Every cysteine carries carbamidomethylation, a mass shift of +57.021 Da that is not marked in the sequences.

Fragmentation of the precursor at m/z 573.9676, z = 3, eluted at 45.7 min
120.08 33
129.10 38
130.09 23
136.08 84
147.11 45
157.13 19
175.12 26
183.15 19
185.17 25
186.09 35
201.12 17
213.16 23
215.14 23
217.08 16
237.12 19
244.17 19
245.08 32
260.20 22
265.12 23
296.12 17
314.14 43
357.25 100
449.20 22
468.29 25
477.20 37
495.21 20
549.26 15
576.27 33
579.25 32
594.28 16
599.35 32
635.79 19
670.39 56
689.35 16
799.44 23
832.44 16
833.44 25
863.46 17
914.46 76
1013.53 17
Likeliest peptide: ETTYVLVDEANQPLK
How sure: secure
PTMs: none | Formula: C76H122N18O27 | Calculated mass: 1718.8727 Da | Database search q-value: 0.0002 | Neutral mass: 1718.881 Da
Fragment matches:
ion	m/z
y3+	357.25
immonium Y	136.08
y8+	914.46
y6+	670.39
y1+	147.11
b3-H2O+	314.14
y1-H2O+	129.10
b4-H2O+	477.20
internal AN	186.09
b5-H2O+	576.27
y5+	599.35
internal DE	245.08
internal VL-CO	185.17
y4-NH3+	468.29
y7+	799.44
y1-NH3+	130.09
internal VL	213.16
internal TY	265.12
y2+	260.20
b4+	495.21
internal TY-CO	237.12
y9+	1013.53
internal DE-CO	217.08
b5+	594.28
b6-H2O+	689.35

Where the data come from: Cleaved with trypsin. The fragmentation method was HCD.